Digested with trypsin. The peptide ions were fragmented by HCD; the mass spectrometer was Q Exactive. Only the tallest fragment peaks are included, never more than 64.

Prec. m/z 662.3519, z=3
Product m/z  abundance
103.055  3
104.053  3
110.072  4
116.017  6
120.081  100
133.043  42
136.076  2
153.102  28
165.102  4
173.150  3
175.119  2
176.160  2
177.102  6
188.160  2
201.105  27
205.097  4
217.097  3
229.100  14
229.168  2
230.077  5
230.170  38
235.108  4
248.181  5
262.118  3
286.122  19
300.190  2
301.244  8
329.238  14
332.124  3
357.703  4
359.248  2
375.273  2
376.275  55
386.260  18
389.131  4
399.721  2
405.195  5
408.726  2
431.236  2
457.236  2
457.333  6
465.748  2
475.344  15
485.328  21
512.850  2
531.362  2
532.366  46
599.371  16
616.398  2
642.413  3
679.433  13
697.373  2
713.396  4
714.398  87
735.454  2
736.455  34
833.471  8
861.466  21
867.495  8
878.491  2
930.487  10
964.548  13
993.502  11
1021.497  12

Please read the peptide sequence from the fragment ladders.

Precursor record: m/z 662.3519 | charge 3+ | neutral mass 1984.034 Da.

Starting from water plus a proton (19.018), the y series reads from the C-terminus:
y1 376.275: +357.257 = K(+229.16)
y2 475.344: +99.069 = V
y3 532.366: +57.022 = G
y4 679.433: +147.067 = F
y5 736.455: +57.022 = G
y6 867.495: +131.040 = M
y7 964.548: +97.053 = P
From: last y ion; to: whole peptide (MH+); difference: 1020.49 = an open gap

b series, read from the N-terminus, starting from a proton (1.007):
b1 329.238: +328.231 = V with the terminal +229.16
b2 386.260: +57.022 = G
b3 485.328: +99.068 = V
b4 599.371: +114.043 = N
b5 714.398: +115.027 = D
b6 861.466: +147.068 = F
b7 1021.497: +160.031 = C(+57.02)

Calculated mass 1984.032 Da; matched peptide (tmt)-VGVNDFC(cam)PMGFGVK(tmt).

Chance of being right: 99%
Annotated peaks: M immonium at 104.053 | F immonium at 120.081 | C(cam) immonium at 133.043 | internal-GF-28 at 177.102 | internal-PM-28 at 201.105 | internal-GF at 205.097 | internal-PM at 229.100 | internal-ND at 230.077 | tag ion at 230.170 | internal-GFG at 262.118 | internal-PMG at 286.122 | a1 at 301.244 | b1 at 329.238 | y1-17 at 359.248 | y1 at 376.275 | b2 at 386.260 | internal-C(cam)PM at 389.131 | a3 at 457.333 | y2 at 475.344 | b3 at 485.328 | y3 at 532.366 | b4 at 599.371 | y4 at 679.433 | b5-17 at 697.373 | b5 at 714.398 | y5 at 736.455 | a6 at 833.471 | b6 at 861.466 | y6 at 867.495 | y7 at 964.548 | a7 at 993.502 | b7 at 1021.497